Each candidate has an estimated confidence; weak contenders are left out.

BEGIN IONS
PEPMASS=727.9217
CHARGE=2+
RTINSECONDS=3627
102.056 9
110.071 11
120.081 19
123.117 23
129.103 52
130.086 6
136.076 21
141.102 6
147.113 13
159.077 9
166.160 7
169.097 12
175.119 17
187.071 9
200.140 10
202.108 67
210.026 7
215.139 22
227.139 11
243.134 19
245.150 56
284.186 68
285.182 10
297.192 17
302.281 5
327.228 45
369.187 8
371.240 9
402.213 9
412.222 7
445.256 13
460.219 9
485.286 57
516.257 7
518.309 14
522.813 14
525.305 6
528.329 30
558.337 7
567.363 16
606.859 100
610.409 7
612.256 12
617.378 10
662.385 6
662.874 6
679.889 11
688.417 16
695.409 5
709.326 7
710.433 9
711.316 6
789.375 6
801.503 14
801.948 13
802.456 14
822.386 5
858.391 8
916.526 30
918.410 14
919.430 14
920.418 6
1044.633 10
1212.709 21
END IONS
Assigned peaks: y11^2 606.859; y8 916.526; a2 215.139; y11 1212.709; b2 243.134; imm(F) 120.081; internal PAK 297.192; y1 175.119; y6 688.417; y7 801.503; y4 518.309; y9^2 522.813; y5 617.378; imm(E) 102.056; y3 371.240; internal PAKD 412.222; y10^2 558.337; internal PAKDL 525.305
Assignment: LEPAKDLAVFPVR, secure
Calculated monoisotopic mass: 1453.8293 Da
Intensity explained: 32%
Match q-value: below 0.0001
Organism: Ectocarpus siliculosus
Measured neutral mass: 1453.829 Da
Stretches of unproven order: L1-E2, P11-V12

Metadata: Organism(s): Ectocarpus siliculosus. The sample: strain: Ec32; material: histones from isolated nuclei; extract: acid-extracted histones, SDS-PAGE gel band, protease digest. enzyme=trypsin. Fragmentation: HCD; instrument: Q Exactive HF-X.